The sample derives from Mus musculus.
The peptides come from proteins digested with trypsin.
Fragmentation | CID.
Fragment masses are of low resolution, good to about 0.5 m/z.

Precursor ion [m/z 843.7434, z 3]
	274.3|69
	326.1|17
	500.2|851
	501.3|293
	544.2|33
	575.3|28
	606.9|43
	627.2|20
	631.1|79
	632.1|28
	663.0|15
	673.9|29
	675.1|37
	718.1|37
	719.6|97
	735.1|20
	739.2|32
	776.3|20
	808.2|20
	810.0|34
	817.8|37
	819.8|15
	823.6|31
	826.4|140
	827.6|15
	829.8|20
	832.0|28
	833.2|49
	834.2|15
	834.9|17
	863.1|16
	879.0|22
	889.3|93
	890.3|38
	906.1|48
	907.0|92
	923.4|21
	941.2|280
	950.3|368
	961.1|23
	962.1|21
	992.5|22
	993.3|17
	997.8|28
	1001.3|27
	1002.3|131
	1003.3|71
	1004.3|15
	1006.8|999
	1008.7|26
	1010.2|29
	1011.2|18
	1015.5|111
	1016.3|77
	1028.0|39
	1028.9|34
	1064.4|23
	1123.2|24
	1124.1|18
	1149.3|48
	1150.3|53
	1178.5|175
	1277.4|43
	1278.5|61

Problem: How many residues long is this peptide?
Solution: Length: 19 residues.

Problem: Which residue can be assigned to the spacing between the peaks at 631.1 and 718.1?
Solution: The interval measures 87.0 and matches serine (S), residue mass 87.0.

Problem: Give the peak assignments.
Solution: 500.2: y4 | 501.3: y4 M+1 | 544.2: b3 | 631.1: y5 | 632.1: y5 M+1 | 675.1: b4 | 718.1: y6 | 719.6: b10++ | 776.3: b5 | 833.2: y7 | 834.2: y7 M+1 | 889.3: b6 | 890.3: b6 M+1 | 941.2: b14-H2O++ or b14-NH3++ | 950.3: b14++ | 1002.3: b7 | 1003.3: b7 M+1 | 1006.8: b15-H2O++ | 1015.5: b15++ | 1149.3: b8 | 1178.5: b18++ | 1277.4: b9

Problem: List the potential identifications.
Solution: (tmt)-SNIMTLLFQC(cam)MQDSMPEVR (prob. 99%)

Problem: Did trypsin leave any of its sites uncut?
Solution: None.

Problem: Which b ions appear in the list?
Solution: b3, b4, b5, b6, b7, b8, b9, b10, b14, b15 and b18.